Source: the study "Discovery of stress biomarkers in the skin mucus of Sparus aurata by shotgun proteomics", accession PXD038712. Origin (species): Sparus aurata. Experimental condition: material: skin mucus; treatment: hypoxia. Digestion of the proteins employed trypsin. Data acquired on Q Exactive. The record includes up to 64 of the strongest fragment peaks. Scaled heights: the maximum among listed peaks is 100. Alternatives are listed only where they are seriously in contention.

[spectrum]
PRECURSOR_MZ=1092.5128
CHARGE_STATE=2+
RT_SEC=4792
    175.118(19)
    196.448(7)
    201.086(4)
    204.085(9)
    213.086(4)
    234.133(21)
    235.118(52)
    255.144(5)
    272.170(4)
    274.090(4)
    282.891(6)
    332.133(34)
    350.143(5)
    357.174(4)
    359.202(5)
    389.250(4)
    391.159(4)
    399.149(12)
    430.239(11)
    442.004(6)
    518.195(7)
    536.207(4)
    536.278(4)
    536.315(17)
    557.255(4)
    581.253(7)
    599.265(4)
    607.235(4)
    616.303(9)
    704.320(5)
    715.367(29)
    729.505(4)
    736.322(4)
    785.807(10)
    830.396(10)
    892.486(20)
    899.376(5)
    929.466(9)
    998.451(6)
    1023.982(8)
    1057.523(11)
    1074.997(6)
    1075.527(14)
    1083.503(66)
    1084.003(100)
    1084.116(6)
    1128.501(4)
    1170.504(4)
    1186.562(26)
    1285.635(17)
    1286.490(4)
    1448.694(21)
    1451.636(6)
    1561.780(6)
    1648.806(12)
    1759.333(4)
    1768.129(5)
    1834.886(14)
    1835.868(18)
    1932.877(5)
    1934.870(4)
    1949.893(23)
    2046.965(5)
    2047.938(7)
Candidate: HPDADSLYVEQVDVGEASPR (99%)
Elemental formula: C93H142N26O35
Calculated mass: 2183.0131 Da
Precursor error: -0.9 ppm
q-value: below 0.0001
Source protein: Aminoacyl tRNA synthetase complex interacting multifunctional protein 1a (AIMP1, A0A671WZG6)
Location: 188-207
Taxon: Sparus aurata
Stretches of unproven order: A4-D5, G15-E16
Peaks accounted for:
175.12 → y1
201.09 → EA internal
213.09 → PD internal
235.12 → b2
255.14 → y2-NH3
272.17 → y2
332.13 → b3-H2O
350.14 → b3
357.17 → VEQ internal
359.20 → y3
399.15 → PDAD internal
430.24 → y4
518.20 → b5-H2O
536.21 → b5
599.27 → PDADSL internal
616.30 → y6
715.37 → y7
736.32 → b7
830.40 → y8
899.38 → b8
929.47 → y9
998.45 → b9
1023.98 → y19++
1057.52 → y10
1083.50 → precursor-H2O++
1084.00 → precursor-NH3++
1186.56 → y11
1285.64 → y12
1448.69 → y13
1451.64 → b13-H2O
1561.78 → y14
1648.81 → y15
1834.89 → y17
1932.88 → y18-NH3
1949.89 → y18
2046.97 → y19